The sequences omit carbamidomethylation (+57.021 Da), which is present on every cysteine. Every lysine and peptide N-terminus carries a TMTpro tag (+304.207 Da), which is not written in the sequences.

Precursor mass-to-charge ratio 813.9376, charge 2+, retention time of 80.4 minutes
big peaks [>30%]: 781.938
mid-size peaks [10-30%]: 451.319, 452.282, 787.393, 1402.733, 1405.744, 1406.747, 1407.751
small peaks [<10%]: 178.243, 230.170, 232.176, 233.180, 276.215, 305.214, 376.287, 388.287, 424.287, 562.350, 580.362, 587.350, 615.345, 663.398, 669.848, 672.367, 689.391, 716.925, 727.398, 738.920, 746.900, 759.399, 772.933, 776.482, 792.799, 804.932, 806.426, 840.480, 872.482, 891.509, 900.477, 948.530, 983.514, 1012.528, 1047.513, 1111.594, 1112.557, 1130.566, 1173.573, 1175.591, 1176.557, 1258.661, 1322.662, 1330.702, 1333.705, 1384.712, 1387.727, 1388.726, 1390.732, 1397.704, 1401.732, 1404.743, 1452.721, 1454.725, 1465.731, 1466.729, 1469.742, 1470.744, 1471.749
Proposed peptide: FYGDLM(ox)EK, 0.99
Modified residues: oxidation on M6
Elemental formula: C62[13C]14H117N11[15N]4O21S
Calculated monoisotopic mass: 1625.8620 Da
Precursor error: -0.8 ppm
Matched intensity: 60%
Bonds covered: 7 of 7
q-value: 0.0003
Protein match: Probable ATP-dependent RNA helicase DDX23 (DDX23, Q9BUQ8)
Residues: 319-326
Organism: Homo sapiens
Neutral mass: 1625.861 Da
Order not fixed by the main ion series: none
Explained peaks:
781.938,parent-64(2+)
787.393,b4
452.282,b1
451.319,y1
900.477,b5
776.482,y4-64
1111.594,y7-64
424.287,a1
948.530,y6-64
305.214,cleaved tag
615.345,b2
663.398,y3-64
580.362,y2
1112.557,b7-64
1175.591,y7
983.514,b6-64
840.480,y4
587.350,a2
804.932,parent-18(2+)
872.482,a5
1176.557,b7
1012.528,y6
891.509,y5-64
672.367,b3
727.398,y3
759.399,a4
1047.513,b6
562.350,y2-18

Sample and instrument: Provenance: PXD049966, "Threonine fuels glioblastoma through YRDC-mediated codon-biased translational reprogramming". Species sampled: Homo sapiens. Experimental condition: strain: GSC456; material: glioblastoma stem cells; health: glioblastoma; fraction: 04. Protease used: trypsin. Instrument = Orbitrap Fusion Lumos; fragmentation = HCD.